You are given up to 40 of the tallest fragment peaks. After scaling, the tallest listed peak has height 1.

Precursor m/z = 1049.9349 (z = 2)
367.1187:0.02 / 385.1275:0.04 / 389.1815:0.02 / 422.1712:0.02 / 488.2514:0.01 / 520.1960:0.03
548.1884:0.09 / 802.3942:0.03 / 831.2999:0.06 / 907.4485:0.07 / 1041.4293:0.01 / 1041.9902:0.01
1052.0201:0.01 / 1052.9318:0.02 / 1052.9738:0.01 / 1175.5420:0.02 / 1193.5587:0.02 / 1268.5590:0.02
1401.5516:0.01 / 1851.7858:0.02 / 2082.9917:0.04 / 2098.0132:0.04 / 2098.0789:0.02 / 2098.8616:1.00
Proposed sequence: C[Carbamidomethyl]SHYPADPYFYYLC[Carbamidomethyl]DK
Confidence: 0.90
Theoretical neutral mass: 2097.8601 Da; Explained intensity: 81%; Bond coverage: 6 of 15; Taxon: Akkermansia muciniphila; Stretches of unproven order: C1-S2, P5-D7, P8-Y11, Y12-L13, C14-K16
Assigned peaks:
367.1187:0.02 b3-H2O / 385.1275:0.04 b3 / 389.1815:0.02 n/a / 422.1712:0.02 y3 / 488.2514:0.01 n/a / 520.1960:0.03 a4
548.1884:0.09 b4 / 802.3942:0.03 n/a / 831.2999:0.06 b7 / 907.4485:0.07 n/a / 1041.4293:0.01 parent-NH3 2+ / 1041.9902:0.01 n/a
1052.0201:0.01 n/a / 1052.9318:0.02 n/a / 1052.9738:0.01 n/a / 1175.5420:0.02 n/a / 1193.5587:0.02 n/a / 1268.5590:0.02 y9
1401.5516:0.01 b11 / 1851.7858:0.02 y14 / 2082.9917:0.04 n/a / 2098.0132:0.04 n/a / 2098.0789:0.02 n/a / 2098.8616:1.00 parent

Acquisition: The origin of the sample is Akkermansia muciniphila ATCC BAA-835. Experimental condition: strain: ATCC BAA-835; treatment: monoculture; medium: BHI base medium; material: cell pellet; time: 24 h. Protein cleavage by trypsin. The instrument used was timsTOF Pro.